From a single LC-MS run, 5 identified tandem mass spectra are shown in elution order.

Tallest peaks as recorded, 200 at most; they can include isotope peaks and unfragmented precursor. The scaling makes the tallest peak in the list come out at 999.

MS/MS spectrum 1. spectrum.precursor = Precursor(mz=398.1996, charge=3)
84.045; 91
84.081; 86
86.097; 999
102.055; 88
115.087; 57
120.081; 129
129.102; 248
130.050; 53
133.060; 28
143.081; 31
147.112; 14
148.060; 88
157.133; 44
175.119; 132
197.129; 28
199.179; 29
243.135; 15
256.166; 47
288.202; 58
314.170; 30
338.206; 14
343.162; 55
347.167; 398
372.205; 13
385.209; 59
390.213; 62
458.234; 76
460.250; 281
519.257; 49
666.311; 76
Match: AAIEAAGGKFEE (prob. 90%)
Modified residues: none; Monoisotopic mass: 1191.5772 Da; Bonds covered: 5 of 11
Fragment annotation: 148.060 -> y1 | 666.311 -> y6 | 143.081 -> b2 | 256.166 -> b3 | 385.209 -> b4 | 130.050 -> y1-H2O | 115.087 -> a2 | 243.135 -> int(IE) | 314.170 -> int(AIE) | 390.213 -> int(GGKF) | 84.045 -> imm. E-H2O | 84.081 -> imm. K-NH3 | 86.097 -> imm. L/I | 102.055 -> imm. E | 120.081 -> imm. F

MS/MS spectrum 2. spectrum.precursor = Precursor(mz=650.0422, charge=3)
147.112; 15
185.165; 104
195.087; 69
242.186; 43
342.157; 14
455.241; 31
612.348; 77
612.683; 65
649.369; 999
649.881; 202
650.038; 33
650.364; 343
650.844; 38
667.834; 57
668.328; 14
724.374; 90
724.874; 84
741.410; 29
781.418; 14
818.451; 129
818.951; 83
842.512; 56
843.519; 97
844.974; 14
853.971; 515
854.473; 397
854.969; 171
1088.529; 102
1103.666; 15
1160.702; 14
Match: LKAAAQSIDRTPHWLIK (prob. 90%)
Modified residues: none; Monoisotopic mass: 1947.1054 Da; Bonds covered: 4 of 16
Fragment annotation: 147.112 -> y1 | 818.451 -> y14++ | 853.971 -> y15++ | 612.348 -> y16+++ | 242.186 -> b2 | 650.038 -> precursor+++ | 612.683 -> y16+++ isotope | 818.951 -> y14++ isotope | 854.473 -> y15++ isotope | 854.969 -> y15++ 2nd isotope

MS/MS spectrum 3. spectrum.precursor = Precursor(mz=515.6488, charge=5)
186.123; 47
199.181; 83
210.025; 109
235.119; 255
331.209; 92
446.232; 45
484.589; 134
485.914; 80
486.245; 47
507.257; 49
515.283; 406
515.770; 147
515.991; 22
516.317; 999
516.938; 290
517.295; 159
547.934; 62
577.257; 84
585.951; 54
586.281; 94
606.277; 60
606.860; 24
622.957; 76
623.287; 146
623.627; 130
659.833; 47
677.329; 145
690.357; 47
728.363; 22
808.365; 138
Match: DGEKFIENGEHFRVEGFHDGVR (prob. 90%)
Modified residues: none; Monoisotopic mass: 2573.2047 Da; Bonds covered: 8 of 21
Fragment annotation: 331.209 -> y3 | 446.232 -> y4 | 659.833 -> y11++ | 728.363 -> y12++ | 485.914 -> y12+++ | 547.934 -> y14+++ | 585.951 -> y15+++ | 577.257 -> b5 | 690.357 -> b6 | 486.245 -> y12+++ isotope | 586.281 -> y15+++ isotope

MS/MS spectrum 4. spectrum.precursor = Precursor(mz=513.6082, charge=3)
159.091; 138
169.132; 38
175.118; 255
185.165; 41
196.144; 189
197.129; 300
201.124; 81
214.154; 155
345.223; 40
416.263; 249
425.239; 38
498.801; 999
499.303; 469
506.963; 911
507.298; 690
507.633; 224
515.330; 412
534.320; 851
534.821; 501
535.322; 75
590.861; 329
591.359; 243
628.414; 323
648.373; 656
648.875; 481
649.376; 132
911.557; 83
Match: AQGENQPWLVAGIR (prob. 90%)
Modified residues: none; Monoisotopic mass: 1537.8001 Da; Bonds covered: 6 of 13
Fragment annotation: 175.118 -> y1 | 345.223 -> y3 | 416.263 -> y4 | 515.330 -> y5 | 628.414 -> y6 | 911.557 -> y8 | 159.091 -> imm. W

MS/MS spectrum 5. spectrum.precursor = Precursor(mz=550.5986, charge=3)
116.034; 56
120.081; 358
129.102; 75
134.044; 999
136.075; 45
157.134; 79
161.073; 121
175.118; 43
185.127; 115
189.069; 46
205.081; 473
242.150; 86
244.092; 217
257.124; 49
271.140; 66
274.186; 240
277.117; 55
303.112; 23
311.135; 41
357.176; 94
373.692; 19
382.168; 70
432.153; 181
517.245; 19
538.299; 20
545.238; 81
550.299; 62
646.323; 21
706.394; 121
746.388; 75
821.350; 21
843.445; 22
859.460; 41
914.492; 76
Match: GMNEIFELQQAALAD (prob. 99%)
Modified residues: none; Monoisotopic mass: 1648.7767 Da; Bonds covered: 7 of 14
Fragment annotation: 134.044 -> y1 | 205.081 -> y2 | 189.069 -> b2 | 303.112 -> b3 | 432.153 -> b4 | 545.238 -> b5 | 821.350 -> b7 | 116.034 -> y1-H2O | 161.073 -> a2 | 517.245 -> a5 | 157.134 -> int(AL-CO) | 185.127 -> int(AL) | 242.150 -> int(LQ) | 244.092 -> int(NE) | 257.124 -> int(QQ) | 271.140 -> int(QAA) | 277.117 -> int(FE) | 357.176 -> int(NEI) | 120.081 -> imm. F

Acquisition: Sample: Pseudomonas putida KT2440. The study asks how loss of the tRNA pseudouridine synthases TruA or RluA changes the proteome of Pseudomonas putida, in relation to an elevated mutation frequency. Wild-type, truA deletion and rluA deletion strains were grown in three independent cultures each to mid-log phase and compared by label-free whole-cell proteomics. Sample details: strain: PaW85 (KT2440 isogenic); material: whole cells; genotype: truA deletion; medium: M9 glucose + casamino acids; time: mid-log phase. Protease used: trypsin. These spectra were measured on LTQ Orbitrap XL.